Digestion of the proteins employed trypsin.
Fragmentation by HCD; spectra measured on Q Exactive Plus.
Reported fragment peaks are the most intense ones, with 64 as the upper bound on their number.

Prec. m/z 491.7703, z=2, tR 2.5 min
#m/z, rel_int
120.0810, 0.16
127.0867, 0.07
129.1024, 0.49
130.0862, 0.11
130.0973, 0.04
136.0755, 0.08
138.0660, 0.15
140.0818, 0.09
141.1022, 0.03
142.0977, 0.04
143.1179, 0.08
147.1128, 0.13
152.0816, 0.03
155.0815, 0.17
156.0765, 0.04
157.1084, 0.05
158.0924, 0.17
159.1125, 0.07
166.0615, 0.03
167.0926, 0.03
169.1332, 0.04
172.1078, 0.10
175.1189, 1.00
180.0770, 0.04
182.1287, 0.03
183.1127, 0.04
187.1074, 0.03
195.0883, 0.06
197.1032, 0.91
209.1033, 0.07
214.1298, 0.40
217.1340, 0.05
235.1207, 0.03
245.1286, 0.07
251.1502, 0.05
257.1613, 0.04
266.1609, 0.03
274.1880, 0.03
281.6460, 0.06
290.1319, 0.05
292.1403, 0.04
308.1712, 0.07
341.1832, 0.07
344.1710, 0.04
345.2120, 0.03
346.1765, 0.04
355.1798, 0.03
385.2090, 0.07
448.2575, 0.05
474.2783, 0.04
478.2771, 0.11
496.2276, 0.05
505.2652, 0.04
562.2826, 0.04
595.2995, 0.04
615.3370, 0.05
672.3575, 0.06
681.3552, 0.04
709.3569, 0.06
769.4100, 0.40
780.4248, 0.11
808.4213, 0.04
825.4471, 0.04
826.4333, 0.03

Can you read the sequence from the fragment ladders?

A neutral mass of 981.526 Da follows from the precursor at m/z 491.7703 with charge 2+.

The y series is read from the C-terminus and starts from water plus a proton (19.018):
y1 175.1189: +156.1011 = R
y2 274.1880: +99.0691 = V
y4 478.2771: +204.0891 = tentatively F + G, order unknown
y5 615.3370: +137.0599 = H
y6 672.3575: +57.0205 = G
y7 769.4100: +97.0525 = P
Step from the final y ion to the whole peptide (MH+): 213.12 = tentatively G + R, or N + V, order unknown

We read the b series from the N-terminus, starting from a proton (1.007):
b2 214.1298: +213.1225 = tentatively G + R, or N + V, order unknown
b 505.2652: +291.1354 = tentatively Q + Y, order unknown
b 562.2826: +57.0174 = G
b 709.3569: +147.0743 = F
b 808.4213: +99.0644 = V
The last b ion falls 156.10 short of MH+ minus water, which corresponds to R

The steps fix [213.1225]PGHGFVR, where a mass stands for residues that they leave open.

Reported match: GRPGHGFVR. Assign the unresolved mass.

Gap 213.1225 -> GR (213.123)
Whole peptide: calculated 981.526 Da, measured 981.526.

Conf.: firm
Peak labels:
120.0810 Imm-F
127.0867 int PG-CO
155.0815 int PG
157.1084 y1-H2O+
158.0924 y1-NH3+
167.0926 int GH-CO
175.1189 y1+
195.0883 int GH
197.1032 b2-NH3+
214.1298 b2+
257.1613 y2-NH3+
274.1880 y2+
281.6460 b6++
292.1403 int PGH
308.1712 y5++
346.1765 b7-H2O++
355.1798 b7++
385.2090 y7++
478.2771 y4+
496.2276 int PGHGF
505.2652 b5+
562.2826 b6+
595.2995 int PGHGFV
615.3370 y5+
672.3575 y6+
681.3552 a7+
709.3569 b7+
769.4100 y7+
780.4248 a8+
808.4213 b8+